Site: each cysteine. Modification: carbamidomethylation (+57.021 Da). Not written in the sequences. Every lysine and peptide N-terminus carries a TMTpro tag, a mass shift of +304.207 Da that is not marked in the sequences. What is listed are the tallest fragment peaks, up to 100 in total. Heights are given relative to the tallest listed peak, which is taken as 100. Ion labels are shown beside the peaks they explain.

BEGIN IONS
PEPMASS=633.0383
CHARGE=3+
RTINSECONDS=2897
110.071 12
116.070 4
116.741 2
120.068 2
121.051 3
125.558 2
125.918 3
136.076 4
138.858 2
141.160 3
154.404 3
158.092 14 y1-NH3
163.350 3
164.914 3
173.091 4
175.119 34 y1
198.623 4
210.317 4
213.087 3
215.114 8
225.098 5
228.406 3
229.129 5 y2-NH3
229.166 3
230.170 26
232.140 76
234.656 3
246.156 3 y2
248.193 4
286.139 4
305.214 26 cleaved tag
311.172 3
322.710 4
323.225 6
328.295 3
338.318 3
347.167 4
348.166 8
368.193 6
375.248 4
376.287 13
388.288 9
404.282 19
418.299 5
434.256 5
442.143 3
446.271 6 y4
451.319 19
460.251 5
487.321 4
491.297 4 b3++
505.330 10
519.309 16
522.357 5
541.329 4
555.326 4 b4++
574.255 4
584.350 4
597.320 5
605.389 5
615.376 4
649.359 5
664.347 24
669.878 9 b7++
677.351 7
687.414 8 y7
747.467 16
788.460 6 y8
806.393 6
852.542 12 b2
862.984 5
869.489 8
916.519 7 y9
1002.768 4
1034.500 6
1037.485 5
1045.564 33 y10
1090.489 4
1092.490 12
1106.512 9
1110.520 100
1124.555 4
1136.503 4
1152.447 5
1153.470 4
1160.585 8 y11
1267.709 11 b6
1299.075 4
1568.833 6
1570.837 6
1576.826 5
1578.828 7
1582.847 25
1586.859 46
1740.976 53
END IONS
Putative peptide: KDEQTGAITVAR, very high, 99%
Precursor error: +0.3 ppm
Matched intensity: 20%
Backbone bonds with an ion: 10 of 11
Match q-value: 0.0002
From protein: MAGUK p55 subfamily member 7 (Mpp7, Q8BVD5)
Residues: 155-166
Species: Mus musculus
Neutral mass: 1896.093 Da

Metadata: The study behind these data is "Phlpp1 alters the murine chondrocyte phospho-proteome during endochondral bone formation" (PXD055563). The sample comes from Mus musculus. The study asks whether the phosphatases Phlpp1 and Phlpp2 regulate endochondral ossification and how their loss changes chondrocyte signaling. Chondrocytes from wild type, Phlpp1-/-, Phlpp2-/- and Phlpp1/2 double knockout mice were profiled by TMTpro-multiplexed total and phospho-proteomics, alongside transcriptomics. Recorded for this sample: material: chondrocytes; extract: total protein (unenriched); fraction: 04. The sample was digested using trypsin. Measurements were performed with Orbitrap Fusion Lumos as the instrument.